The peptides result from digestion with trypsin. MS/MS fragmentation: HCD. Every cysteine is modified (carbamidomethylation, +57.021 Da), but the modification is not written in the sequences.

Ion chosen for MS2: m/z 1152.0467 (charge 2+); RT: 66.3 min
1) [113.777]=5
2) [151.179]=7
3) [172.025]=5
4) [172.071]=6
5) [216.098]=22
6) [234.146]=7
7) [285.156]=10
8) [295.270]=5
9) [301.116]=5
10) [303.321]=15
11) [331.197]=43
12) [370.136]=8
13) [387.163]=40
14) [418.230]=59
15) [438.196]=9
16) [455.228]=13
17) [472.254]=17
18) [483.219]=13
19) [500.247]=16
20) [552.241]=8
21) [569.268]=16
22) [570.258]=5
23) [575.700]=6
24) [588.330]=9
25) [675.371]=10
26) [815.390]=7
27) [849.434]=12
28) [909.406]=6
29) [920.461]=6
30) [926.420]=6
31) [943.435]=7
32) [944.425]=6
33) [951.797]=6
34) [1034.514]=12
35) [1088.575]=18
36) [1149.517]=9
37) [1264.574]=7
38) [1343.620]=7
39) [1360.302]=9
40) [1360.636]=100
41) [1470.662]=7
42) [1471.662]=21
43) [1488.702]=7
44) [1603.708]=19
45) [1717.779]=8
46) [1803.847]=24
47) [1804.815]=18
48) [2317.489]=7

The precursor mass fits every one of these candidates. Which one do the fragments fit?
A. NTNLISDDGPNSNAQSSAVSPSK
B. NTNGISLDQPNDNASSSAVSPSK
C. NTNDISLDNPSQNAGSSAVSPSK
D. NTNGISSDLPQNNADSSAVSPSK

Option B, NTNGISLDQPNDNASSSAVSPSK. Number of matched b and y ions: 6 for A, 18 for B, 6 for C and 10 for D.

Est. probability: 0.99
Ions assigned: int(NG) (172.071) | b2 (216.098) | y2 (234.146) | int(NGI) (285.156) | int(DNA) (301.116) | y3 (331.197) | b4-NH3 (370.136) | b4 (387.163) | y4 (418.230) | a5 (472.254) | b5-NH3 (483.219) | b5 (500.247) | b6-H2O (569.268) | b6-NH3 (570.258) | y6 (588.330) | y7 (675.371) | b8 (815.390) | y9 (849.434) | y10 (920.461) | b9-NH3 (926.420) | b9 (943.435) | y11 (1034.514) | y12 (1149.517) | y14-NH3 (1343.620) | y14 (1360.636) | y15-H2O (1470.662) | y15-NH3 (1471.662) | y15 (1488.702) | y16 (1603.708) | y18 (1803.847)